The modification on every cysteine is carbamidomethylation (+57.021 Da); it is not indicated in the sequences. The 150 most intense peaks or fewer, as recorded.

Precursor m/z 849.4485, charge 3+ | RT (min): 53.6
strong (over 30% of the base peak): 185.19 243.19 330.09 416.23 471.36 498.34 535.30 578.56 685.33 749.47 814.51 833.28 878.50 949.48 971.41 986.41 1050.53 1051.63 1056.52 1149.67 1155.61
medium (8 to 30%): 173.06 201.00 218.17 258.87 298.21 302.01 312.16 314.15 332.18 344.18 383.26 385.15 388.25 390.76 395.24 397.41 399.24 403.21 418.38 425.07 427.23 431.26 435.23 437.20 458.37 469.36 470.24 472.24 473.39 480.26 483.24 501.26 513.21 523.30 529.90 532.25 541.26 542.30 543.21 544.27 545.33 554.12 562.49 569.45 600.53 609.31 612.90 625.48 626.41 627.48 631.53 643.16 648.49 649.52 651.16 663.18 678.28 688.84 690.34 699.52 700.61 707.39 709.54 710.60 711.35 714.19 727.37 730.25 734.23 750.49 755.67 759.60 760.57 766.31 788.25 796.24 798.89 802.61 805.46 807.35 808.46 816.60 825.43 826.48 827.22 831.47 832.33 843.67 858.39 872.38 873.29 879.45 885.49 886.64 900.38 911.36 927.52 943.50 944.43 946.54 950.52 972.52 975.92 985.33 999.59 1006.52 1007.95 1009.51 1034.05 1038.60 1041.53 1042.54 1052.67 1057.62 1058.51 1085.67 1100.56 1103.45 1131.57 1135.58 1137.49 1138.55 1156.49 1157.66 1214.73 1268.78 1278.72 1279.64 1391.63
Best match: AIIEAQTAEEVLEVTAETIM[Oxidation]AVAK
Match probability: 0.99
Elemental formula: C110H188N26O40S
Calculated mass: 2545.3197 Da
Precursor mass error: +1.6 ppm
Matched intensity: 33%
Observed mass: 2545.324 Da
Residues the ladder does not order: A1-I2, A8-E9, A21-V22, A23-K24
Marked peaks:
185.19 → b2+
218.17 → y2+
298.21 → b3+
388.25 → y4+
427.23 → b4+
480.26 → b5-H2O+
498.34 → b5+
535.30 → y5+
609.31 → b6-NH3+
626.41 → b6+
648.49 → y6+
699.52 → b13++
727.37 → b7+
749.47 → y7+
750.49 → y7+ iso1
878.50 → y8+
879.45 → y8+ iso1
927.52 → b9+
949.48 → y9+
950.52 → y9+ iso1
1006.52 → b19++
1050.53 → y10+
1051.63 → y10+ iso1
1056.52 → b10+
1057.62 → b10+ iso1
1149.67 → y11+
1155.61 → b11+
1156.49 → b11+ iso1
1268.78 → b12+
1278.72 → y12+
1279.64 → y12+ iso1

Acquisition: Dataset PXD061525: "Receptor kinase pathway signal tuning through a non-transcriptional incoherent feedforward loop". The biological source of the sample is Arabidopsis thaliana. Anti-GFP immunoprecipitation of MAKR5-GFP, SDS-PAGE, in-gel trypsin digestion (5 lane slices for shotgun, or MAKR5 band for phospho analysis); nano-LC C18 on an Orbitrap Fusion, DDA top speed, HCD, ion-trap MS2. The sample: treatment: CLE45 peptide; material: roots; dose: 20 nM; time: 3 h treatment; extract: anti-GFP immunoprecipitate, gel lane 15-250 kDa. Protease for the digest: trypsin. Spectrometer: Orbitrap Fusion. Expect fragment mass errors of up to 0.5 m/z.